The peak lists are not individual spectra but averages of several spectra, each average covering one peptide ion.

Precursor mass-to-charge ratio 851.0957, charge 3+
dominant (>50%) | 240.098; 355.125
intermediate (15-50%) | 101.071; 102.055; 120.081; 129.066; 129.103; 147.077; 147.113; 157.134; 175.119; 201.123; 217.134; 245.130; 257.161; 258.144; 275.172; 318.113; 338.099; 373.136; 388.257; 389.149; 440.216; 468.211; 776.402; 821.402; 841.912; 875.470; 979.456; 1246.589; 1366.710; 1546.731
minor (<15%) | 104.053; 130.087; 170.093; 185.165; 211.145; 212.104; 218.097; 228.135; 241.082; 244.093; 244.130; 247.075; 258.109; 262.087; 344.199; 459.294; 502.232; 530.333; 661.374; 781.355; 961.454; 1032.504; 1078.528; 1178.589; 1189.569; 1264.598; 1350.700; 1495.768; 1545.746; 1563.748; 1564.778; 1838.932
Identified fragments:
mz,ion
240.098,b2-18
258.144,y2-17
275.172,y2
257.161,y5-17^2
389.149,int. DMAA
120.081,imm(F)
147.113,y1
129.103,y1-18
101.071,imm(Q)
875.470,y8
102.055,a1
776.402,y7
979.456,b8
388.257,y3
318.113,int. DMA
1246.589,b11-18
1546.731,b14-17
661.374,y6
459.294,y4
1264.598,b11
130.087,y1-17
258.109,b2
1189.569,b10-18
1078.528,b9
1545.746,b14-18
961.454,b8-18
104.053,imm(M)
241.082,b2-17
530.333,y5
1563.748,b14
344.199,int. PFV
Potential peptides:
1. EQDLVQPFVEGLADIVDMAAIQK plus a sodium ion in place of a proton (+21.982 Da), site not determined 98%

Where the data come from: The sample comes from Escherichia coli. Fragmented using HCD.